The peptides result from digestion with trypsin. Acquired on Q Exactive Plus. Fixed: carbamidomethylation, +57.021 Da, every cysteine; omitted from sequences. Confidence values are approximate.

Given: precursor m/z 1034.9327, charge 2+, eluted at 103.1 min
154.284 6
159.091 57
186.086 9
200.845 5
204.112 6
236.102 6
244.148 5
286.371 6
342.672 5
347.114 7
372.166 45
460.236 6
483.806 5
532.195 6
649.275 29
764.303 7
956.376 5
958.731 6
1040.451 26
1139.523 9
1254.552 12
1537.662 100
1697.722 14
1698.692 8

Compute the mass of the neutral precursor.
Subtract 1.00728 from the m/z and multiply the result by 2: 2067.851 Da.

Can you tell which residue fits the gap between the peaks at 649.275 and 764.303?
The spacing of 115.028 matches aspartate (D), whose residue mass is 115.027.

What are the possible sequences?
NAWCPADDVYLDSEEER
Confidence: almost certain, 99%
Also possible: n/a

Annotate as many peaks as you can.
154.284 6 unknown
159.091 57 imm. W
186.086 9 b2
200.845 5 unknown
204.112 6 unknown
236.102 6 unknown
244.148 5 unknown
286.371 6 unknown
342.672 5 unknown
347.114 7 internal WC
372.166 45 b3
460.236 6 unknown
483.806 5 unknown
532.195 6 b4
649.275 29 y5
764.303 7 y6
956.376 5 unknown
958.731 6 unknown
1040.451 26 y8
1139.523 9 y9
1254.552 12 y10
1537.662 100 y13
1697.722 14 unknown
1698.692 8 unknown

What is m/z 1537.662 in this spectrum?
The peak at m/z 1537.662 is assigned to y13, which represents the last 13 residues (PADDVYLDSEEER), charge 1+.